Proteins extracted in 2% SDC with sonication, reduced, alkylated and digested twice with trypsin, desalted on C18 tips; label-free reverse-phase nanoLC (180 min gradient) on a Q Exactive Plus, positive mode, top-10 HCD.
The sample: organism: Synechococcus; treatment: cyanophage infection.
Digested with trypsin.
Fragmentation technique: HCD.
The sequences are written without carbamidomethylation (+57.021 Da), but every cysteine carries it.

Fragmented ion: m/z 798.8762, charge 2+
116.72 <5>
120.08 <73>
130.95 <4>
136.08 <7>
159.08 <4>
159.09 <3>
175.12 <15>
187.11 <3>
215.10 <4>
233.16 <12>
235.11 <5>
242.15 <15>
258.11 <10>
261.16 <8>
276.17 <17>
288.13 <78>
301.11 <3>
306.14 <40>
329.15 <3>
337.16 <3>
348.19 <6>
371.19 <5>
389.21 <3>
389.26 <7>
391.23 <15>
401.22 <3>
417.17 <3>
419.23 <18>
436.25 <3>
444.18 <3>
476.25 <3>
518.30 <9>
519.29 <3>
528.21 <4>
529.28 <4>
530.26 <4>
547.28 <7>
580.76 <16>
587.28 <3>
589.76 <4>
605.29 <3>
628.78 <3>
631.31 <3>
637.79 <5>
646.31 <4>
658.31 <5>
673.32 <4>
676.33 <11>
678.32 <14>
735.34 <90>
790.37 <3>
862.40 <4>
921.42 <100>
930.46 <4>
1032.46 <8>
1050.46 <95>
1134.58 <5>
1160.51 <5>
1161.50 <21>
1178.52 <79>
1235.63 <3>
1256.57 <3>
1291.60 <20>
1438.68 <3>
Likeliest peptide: ASFLQEWGCELTR
Confidence: near certain
Mods: only the fixed ones
Intensity explained: 91%
Backbone bonds with an ion: 10 of 12
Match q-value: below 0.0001
Measured neutral mass: 1595.738 Da
Peak annotations: y1 at 175.12, y2 at 276.17, y4 at 518.30, y5 at 678.32, y6 at 735.34, y7 at 921.42, y8 at 1050.46, y9 at 1178.52, y9++ at 589.76, y10 at 1291.60, y10++ at 646.31, y11 at 1438.68, b2 at 159.08, b3 at 306.14, b4 at 419.23, b5 at 547.28, b6 at 676.33, b7 at 862.40, y8-H2O at 1032.46, y9-H2O at 1160.51, y9-NH3 at 1161.50, y9-H2O++ at 580.76, y10-NH3++ at 637.79, b3-H2O at 288.13, b4-H2O at 401.22, b5-H2O at 529.28, b5-NH3 at 530.26, b6-H2O at 658.31, a4 at 391.23, a5 at 519.29, internal FL-CO at 233.16, internal SF at 235.11, internal LQ at 242.15, internal QE at 258.11, internal FL at 261.16, internal SFL at 348.19, internal LQE at 371.19, internal QEW at 444.18, internal SFLQ at 476.25, Imm-F at 120.08, Imm-W at 159.09